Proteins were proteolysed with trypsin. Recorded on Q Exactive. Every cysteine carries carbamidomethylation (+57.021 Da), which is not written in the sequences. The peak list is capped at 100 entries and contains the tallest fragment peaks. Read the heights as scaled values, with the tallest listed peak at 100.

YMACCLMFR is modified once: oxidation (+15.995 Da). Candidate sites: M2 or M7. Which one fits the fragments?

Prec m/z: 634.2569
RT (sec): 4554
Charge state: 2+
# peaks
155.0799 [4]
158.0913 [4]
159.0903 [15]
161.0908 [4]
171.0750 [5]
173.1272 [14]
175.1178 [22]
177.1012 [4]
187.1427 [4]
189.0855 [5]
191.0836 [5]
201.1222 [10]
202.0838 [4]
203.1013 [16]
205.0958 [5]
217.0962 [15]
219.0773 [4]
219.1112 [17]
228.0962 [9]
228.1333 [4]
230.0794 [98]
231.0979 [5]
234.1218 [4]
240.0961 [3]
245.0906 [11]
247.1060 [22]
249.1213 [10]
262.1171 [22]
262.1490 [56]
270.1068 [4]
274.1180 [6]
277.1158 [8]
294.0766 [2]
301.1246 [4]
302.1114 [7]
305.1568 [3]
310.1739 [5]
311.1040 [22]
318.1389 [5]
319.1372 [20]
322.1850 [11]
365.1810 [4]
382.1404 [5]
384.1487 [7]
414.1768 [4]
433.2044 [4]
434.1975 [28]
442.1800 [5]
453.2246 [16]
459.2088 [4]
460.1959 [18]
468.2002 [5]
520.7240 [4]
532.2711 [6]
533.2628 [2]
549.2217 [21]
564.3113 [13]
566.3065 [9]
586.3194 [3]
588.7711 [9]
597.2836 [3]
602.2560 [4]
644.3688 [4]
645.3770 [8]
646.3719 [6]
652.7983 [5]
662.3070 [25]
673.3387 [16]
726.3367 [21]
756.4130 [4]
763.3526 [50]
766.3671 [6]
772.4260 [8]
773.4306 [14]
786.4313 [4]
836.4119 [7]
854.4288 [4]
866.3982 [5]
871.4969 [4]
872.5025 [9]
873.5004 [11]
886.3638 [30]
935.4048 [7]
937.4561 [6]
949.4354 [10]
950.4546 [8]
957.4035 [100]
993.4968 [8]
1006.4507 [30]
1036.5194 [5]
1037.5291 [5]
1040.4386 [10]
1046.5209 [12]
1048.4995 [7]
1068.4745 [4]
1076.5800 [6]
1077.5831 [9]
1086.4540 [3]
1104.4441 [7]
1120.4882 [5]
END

ion(s): b2 at 311.1040, y6 at 886.3638 and y7 at 957.4035 | fits: M2 | does not fit: M7. With the modification at M2, the peptide reads YM(ox)ACCLMFR.

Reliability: 99%
Peak labels: 175.1178 y1, 322.1850 y2, 453.2246 y3, 566.3065 y4, 726.3367 y5, 886.3638 y6, 957.4035 y7, 1104.4441 y8, 311.1040 b2, 382.1404 b3, 158.0913 y1-NH3, 305.1568 y2-NH3, 1040.4386 y8-CH4SO, 247.1060 b2-CH4SO, 602.2560 precursor-CH4SO²⁺
Another precursor seems to contribute: FNGWTLDGDSR (2+), giving 262.1171 b2, 262.1490 y2, 319.1372 b3, 434.1975 y4, 549.2217 y5, 662.3070 y6, 763.3526 y7, 949.4354 y8, 1006.4507 y9, 1120.4882 y10